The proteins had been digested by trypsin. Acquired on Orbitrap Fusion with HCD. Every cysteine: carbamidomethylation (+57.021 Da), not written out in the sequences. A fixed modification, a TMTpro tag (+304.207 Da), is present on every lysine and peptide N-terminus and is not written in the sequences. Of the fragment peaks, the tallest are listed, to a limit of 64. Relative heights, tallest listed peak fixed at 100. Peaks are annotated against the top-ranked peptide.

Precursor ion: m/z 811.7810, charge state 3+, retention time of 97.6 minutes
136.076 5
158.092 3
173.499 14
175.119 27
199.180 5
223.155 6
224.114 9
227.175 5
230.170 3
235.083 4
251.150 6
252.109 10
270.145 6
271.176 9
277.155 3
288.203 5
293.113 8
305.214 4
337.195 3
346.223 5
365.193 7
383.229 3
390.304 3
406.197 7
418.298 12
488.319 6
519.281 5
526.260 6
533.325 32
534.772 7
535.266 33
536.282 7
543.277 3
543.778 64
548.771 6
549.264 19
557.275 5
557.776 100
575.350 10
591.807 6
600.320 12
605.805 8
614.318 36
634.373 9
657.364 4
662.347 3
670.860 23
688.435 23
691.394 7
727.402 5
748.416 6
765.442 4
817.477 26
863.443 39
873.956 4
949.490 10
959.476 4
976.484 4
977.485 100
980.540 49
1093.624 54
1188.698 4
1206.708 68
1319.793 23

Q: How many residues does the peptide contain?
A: It has 19 residues.

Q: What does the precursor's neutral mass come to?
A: The neutral mass is 2432.321 Da, from (m/z − 1.00728) × 3.

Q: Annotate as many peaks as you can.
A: 175.119 y1; 288.203 y2; 488.319 y4; 575.350 y5; 688.435 y6; 817.477 y7; 980.540 y8; 1093.624 y9; 1206.708 y10; 1319.793 y11; 418.298 b1; 533.325 b2; 634.373 b3; 691.394 b4; 748.416 b5; 863.443 b6; 977.485 b7; 557.776 b8++; 614.318 b9++; 670.860 b10++; 727.402 b11++; 158.092 y1-NH3; 271.176 y2-NH3; 1188.698 y10-H2O; 959.476 b7-H2O; 548.771 b8-H2O++; 549.264 b8-NH3++; 605.805 b9-NH3++; 662.347 b10-NH3++; 390.304 a1; 949.490 a7; 199.180 internal LL-CO; 223.155 internal HL-CO; 224.114 internal NH-CO; 227.175 internal LL; 251.150 internal HL; 252.109 internal NH; 277.155 internal LY; 293.113 internal YE; 365.193 internal NHL; 406.197 internal LYE; 519.281 internal LLYE; 136.076 Imm-Y; 305.214 intact tag

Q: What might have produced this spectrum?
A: LDTGGDNHLLLYELSSIIR, probability 99%

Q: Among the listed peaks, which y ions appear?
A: y1, y2, y4, y5, y6, y7, y8, y9, y10 and y11.

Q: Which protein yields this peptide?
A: cAMP and cAMP-inhibited cGMP 3',5'-cyclic phosphodiesterase 10A (Pde10a, Q9QYJ6), residues 96 to 114.

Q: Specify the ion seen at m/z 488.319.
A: That peak, m/z 488.319, is y4: the last 4 residues (SIIR), charge 1+.

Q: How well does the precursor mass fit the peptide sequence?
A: Theoretical m/z = 811.7818, thus error = -1.0 ppm.